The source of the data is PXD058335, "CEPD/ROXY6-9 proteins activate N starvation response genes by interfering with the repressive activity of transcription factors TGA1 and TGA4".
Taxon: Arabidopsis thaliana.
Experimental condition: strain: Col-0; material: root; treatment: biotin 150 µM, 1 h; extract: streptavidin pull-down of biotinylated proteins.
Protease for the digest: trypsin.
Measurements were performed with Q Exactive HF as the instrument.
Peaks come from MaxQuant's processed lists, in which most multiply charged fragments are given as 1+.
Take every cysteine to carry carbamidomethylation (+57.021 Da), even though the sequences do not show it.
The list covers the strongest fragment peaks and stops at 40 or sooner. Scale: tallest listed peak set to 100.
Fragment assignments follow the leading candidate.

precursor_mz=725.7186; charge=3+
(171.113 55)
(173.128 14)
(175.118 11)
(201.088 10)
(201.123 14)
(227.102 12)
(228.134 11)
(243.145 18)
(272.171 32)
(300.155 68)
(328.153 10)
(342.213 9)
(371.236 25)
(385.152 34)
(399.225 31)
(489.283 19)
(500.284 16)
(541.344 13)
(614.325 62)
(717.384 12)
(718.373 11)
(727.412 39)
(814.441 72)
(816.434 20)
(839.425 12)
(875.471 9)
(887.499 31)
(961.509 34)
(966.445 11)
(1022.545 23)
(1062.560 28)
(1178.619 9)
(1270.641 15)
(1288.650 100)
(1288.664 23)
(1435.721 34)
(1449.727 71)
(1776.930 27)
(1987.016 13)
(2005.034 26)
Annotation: 175.118 is y1+ +R, 272.171 is y2+ +P, 371.236 is y3+ +V, 500.284 is y4+ +E, 614.325 is y5+ +N, 727.412 is y6+ +L, 814.441 is y7+ +S, 961.509 is y8+ +F, 1062.560 is y9+ +T, 1288.650 is y11+ +PE, 1435.721 is y12+ +F, 718.373 is y12++, 839.425 is y14++ +NK, 1776.930 is y15+ +V, 2005.034 is y17+ +EV, 171.113 is b2+ +VA, 300.155 is b3+ +E, 399.225 is b4+ +V, 887.499 is b8+, 1270.641 is y11-H2O+, 1987.016 is y17-H2O+, 173.128 is int SL-CO, 201.088 is int AE, 201.123 is int SL, 227.102 is int PE, 228.134 is int LN, 243.145 is int NK, 342.213 is int VNK, 489.283 is int VNKF
Top candidate: VAEVVNKFPETFSLNEVPR
Certainty: secure, 99%
Mods: none
Formula: C99H155N25O30
Calculated mass: 2174.1372 Da
Precursor error: -1.5 ppm
Intensity explained: 78%
Bonds covered: 15 of 18
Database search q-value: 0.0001
Order not shown by the fragments: V1-A2, N6-K7, P9-E10